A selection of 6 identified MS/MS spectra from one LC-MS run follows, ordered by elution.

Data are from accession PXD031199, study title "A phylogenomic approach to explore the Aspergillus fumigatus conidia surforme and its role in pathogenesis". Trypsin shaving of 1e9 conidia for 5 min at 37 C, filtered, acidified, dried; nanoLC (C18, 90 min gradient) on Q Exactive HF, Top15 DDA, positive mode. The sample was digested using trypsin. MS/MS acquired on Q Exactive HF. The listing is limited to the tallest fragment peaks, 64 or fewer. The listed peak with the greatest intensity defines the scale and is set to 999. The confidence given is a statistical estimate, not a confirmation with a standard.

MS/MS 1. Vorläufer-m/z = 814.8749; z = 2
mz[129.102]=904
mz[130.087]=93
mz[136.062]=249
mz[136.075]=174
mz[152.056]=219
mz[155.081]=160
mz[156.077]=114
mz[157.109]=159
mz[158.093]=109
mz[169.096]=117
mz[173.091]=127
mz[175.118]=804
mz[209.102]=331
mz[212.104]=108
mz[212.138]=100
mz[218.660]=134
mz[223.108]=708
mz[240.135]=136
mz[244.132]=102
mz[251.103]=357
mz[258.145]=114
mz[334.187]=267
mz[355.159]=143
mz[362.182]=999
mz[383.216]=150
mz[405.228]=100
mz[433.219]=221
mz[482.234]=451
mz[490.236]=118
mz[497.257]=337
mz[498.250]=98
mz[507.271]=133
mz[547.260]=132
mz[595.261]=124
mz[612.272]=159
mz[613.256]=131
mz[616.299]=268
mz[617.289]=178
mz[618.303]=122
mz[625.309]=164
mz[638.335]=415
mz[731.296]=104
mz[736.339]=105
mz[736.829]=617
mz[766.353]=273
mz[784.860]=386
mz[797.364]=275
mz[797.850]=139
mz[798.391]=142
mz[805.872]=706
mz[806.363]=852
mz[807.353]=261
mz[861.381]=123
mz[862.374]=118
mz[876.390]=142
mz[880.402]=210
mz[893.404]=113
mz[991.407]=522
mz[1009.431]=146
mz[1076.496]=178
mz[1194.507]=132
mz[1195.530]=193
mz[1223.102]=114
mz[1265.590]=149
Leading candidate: SYEPRGGEDRYSGR (90%)
Annotated peaks:
136.075: Imm-Y
157.109: y1-H2O
158.093: y1-NH3
175.118: y1
223.108: a2
251.103: b2
482.234: y4
612.272: PRGGED internal
616.299: y11-H2O²⁺
625.309: y11²⁺
638.335: y5
736.339: y6-NH3
805.872: parent-H2O²⁺
806.363: parent-NH3²⁺
876.390: b8
991.407: b9

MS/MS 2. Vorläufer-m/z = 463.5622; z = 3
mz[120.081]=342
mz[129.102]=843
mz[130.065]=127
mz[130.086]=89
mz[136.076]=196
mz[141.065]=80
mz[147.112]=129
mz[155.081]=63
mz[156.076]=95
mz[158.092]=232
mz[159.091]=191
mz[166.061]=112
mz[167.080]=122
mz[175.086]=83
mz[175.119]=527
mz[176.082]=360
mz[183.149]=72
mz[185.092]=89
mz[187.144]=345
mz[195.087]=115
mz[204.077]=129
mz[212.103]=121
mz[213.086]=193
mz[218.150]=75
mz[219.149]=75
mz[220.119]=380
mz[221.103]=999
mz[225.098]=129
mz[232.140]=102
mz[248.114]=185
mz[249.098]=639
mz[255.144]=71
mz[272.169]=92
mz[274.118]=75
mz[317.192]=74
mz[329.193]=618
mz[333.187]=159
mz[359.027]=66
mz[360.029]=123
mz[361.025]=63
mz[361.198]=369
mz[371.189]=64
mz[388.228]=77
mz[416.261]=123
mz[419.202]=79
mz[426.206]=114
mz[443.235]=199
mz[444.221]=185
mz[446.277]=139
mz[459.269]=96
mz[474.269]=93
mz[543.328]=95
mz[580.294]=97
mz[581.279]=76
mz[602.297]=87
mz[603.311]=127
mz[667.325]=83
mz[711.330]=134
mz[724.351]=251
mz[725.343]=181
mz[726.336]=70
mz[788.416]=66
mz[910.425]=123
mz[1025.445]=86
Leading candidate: NAAQREEMAAAAR (90%)
Annotated peaks:
158.092: a2
175.119: y1
317.192: y3
388.228: y4
459.269: y5
602.297: y11²⁺

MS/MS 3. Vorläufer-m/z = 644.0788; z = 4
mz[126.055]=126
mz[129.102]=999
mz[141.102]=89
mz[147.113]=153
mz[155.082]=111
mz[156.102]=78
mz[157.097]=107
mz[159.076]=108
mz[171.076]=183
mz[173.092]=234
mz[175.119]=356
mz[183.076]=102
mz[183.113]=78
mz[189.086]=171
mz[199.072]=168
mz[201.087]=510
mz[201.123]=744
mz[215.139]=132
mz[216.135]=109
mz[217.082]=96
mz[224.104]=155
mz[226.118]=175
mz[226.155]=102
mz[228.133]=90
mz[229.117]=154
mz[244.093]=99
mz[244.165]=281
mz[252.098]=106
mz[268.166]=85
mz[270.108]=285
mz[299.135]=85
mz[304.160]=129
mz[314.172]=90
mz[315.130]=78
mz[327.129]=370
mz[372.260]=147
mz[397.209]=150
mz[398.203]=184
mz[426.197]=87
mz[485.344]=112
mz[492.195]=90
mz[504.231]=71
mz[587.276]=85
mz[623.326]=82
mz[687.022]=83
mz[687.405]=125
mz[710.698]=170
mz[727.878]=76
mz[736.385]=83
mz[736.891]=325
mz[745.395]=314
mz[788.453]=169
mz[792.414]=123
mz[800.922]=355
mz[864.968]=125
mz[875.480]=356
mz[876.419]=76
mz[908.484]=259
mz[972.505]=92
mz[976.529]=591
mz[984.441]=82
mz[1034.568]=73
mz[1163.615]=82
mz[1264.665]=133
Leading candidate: ESAGVADQSKQGAVTEREGLKQER (90%)
Annotated peaks:
175.119: y1
189.086: a2
199.072: b2-H2O
217.082: b2
228.133: AGV internal
270.108: b3-H2O
304.160: y2
315.130: ADQ internal
327.129: b4-H2O
426.197: b5-H2O
623.326: y10²⁺
687.022: y18³⁺
710.698: y19³⁺
727.878: y13-H2O²⁺
736.891: y13²⁺
792.414: y14-NH3²⁺
800.922: y14²⁺
864.968: y15²⁺
908.484: y16²⁺
972.505: y17²⁺

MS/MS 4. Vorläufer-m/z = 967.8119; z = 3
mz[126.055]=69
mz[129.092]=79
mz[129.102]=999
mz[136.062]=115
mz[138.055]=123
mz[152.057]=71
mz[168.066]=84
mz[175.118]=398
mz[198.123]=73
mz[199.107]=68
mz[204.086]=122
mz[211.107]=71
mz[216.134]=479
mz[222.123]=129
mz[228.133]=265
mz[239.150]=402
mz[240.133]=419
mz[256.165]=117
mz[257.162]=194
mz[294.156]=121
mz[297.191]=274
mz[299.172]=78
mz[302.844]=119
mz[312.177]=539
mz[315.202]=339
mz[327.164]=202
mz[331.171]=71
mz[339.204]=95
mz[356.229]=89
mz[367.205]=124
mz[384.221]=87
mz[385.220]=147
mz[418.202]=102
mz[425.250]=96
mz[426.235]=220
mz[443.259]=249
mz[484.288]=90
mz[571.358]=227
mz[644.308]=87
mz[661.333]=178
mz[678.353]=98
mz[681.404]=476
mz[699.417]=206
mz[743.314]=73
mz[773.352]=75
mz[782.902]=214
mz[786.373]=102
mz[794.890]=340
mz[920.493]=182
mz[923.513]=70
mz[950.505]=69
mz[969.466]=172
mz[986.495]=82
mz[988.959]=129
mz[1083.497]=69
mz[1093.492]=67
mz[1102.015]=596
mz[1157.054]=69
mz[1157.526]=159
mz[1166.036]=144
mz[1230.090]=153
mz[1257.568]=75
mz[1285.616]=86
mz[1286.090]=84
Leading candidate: SKVQKQPESSVDQSVSSNPVESRNER (90%)
Annotated peaks:
175.118: y1
198.123: b2-H2O
199.107: b2-NH3
216.134: b2
228.133: VQ internal
257.162: QK internal
297.191: b3-H2O
315.202: b3
331.171: y5²⁺
356.229: KVQ internal
385.220: QKQ internal
418.202: y3
425.250: b4-H2O
426.235: b4-NH3
443.259: b4
484.288: VQKQ internal
571.358: b5
644.308: y5-NH3
661.333: y5
681.404: b6-H2O
699.417: b6
773.352: y6-NH3
786.373: y14-NH3²⁺
794.890: y14²⁺
969.466: y8-NH3
986.495: y8
988.959: y18²⁺
1083.497: y9-NH3
1093.492: y20-NH3²⁺
1102.015: y20²⁺
1157.054: y21-H2O²⁺
1157.526: y21-NH3²⁺
1166.036: y21²⁺
1230.090: y22²⁺
1257.568: y11-NH3
1285.616: y23-NH3²⁺

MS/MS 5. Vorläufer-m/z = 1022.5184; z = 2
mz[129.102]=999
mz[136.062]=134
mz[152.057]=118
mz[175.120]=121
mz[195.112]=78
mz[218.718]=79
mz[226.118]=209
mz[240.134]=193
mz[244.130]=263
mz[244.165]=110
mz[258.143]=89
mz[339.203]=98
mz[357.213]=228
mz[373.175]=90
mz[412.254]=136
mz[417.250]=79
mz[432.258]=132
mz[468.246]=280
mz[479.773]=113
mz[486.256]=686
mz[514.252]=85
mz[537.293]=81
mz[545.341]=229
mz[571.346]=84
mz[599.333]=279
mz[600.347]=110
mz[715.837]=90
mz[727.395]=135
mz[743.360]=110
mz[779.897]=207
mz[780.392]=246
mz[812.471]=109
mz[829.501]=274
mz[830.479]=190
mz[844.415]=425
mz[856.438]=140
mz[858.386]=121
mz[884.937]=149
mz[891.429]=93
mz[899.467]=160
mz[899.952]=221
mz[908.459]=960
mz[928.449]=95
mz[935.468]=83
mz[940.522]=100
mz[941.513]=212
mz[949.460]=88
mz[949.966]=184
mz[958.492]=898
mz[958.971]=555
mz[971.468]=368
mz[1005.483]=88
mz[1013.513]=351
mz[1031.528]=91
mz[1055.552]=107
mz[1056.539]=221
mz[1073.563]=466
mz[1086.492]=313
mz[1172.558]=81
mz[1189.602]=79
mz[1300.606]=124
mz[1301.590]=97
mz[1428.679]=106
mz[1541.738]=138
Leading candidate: IDKELQEDDEQRLREK (99%)
Annotated peaks:
129.102: y1-H2O
244.130: DK internal
258.143: y2-H2O
339.203: b3-H2O
357.213: b3
373.175: DKE internal
432.258: y3
468.246: b4-H2O
486.256: b4
537.293: y8²⁺
545.341: y4
571.346: a5
599.333: b5
727.395: b6
779.897: y12²⁺
780.392: y12²⁺ isotope
812.471: y6-NH3
829.501: y6
844.415: y13²⁺
856.438: b7
884.937: b14²⁺
899.467: y14-H2O²⁺
899.952: y14-NH3²⁺
908.459: y14²⁺
940.522: y7-H2O
941.513: y7-NH3
949.460: b15²⁺
949.966: b15²⁺ isotope
971.468: b8
1013.513: parent-H2O²⁺
1055.552: y8-H2O
1056.539: y8-NH3
1073.563: y8
1086.492: b9
1300.606: y10-NH3
1428.679: y11-NH3
1541.738: y12-NH3

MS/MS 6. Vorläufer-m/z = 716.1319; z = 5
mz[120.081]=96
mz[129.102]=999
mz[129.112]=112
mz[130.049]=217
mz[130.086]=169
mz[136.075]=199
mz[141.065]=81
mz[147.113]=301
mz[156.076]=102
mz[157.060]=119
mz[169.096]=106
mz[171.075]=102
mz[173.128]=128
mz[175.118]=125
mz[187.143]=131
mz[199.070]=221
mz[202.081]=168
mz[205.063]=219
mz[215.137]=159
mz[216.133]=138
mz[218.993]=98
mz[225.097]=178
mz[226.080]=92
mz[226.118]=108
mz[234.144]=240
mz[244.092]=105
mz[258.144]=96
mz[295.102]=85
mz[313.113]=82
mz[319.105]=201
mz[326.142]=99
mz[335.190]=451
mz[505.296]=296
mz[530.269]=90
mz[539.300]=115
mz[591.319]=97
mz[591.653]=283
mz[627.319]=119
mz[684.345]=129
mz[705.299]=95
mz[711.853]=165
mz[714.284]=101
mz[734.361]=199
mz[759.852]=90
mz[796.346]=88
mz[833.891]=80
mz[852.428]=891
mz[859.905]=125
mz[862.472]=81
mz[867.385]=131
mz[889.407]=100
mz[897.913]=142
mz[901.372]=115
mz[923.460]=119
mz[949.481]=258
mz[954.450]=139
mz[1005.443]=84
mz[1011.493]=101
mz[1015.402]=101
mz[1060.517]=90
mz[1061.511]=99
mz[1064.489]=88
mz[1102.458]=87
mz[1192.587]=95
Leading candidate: (ac)-SSNNNNARDTDSHTLIENETEDKSKNDGITSK (90%)
Annotated peaks:
129.102: y1-H2O
129.112: Imm-R
130.049: b1
130.086: y1-NH3
147.113: y1
199.070: b2-H2O
216.133: y2-H2O
234.144: y2
313.113: b3-H2O
326.142: SHT internal
335.190: y3
505.296: y5
539.300: y10²⁺
711.853: y13²⁺
734.361: y7
862.472: y8
889.407: y16-NH3²⁺
897.913: y16²⁺
949.481: y9
954.450: y17²⁺
1015.402: b9
1061.511: y19²⁺
1192.587: y11